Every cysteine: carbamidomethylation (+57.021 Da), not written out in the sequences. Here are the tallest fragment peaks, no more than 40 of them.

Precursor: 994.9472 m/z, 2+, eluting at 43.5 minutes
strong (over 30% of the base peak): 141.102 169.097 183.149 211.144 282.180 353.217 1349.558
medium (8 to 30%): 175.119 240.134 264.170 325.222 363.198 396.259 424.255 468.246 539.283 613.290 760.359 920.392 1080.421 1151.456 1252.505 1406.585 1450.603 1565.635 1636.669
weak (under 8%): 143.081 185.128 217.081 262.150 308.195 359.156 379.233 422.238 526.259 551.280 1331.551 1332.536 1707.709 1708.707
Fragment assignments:
175.119,y1
262.150,y2
363.198,y3
526.259,y4
613.290,y5
760.359,y6
920.392,y7
1080.421,y8
1151.456,y9
1252.505,y10
1349.558,y11
1450.603,y12
1565.635,y13
1636.669,y14
1707.709,y15
169.097,b2
282.180,b3
353.217,b4
424.255,b5
539.283,b6
1331.551,y11-H2O
1332.536,y11-NH3
264.170,b3-H2O
141.102,a2
325.222,a4
396.259,a5
143.081,int. AA
183.149,int. PL-CO
185.128,int. LA
211.144,int. PL
217.081,int. DT
359.156,int. AADT
468.246,int. PLAAD
1708.707,y15 isotope
What it could be:
- APLAADTPTACCFSYTSR (high, 99%)
PTMs: only the fixed ones; Explained intensity: 94%; Bonds covered: 16 of 17; Protein: C-C motif chemokine 3-like 1 (CCL3L1, P16619); Location: 24-41; Species: Homo sapiens

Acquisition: The biological material was derived from Homo sapiens. Primary blood mononuclear cells from several donors were inflammatory stimulated, and the secreted proteins in the supernatant were analysed. Conditions of this sample: material: PBMC supernatant (secretome). The fragmentation method was HCD.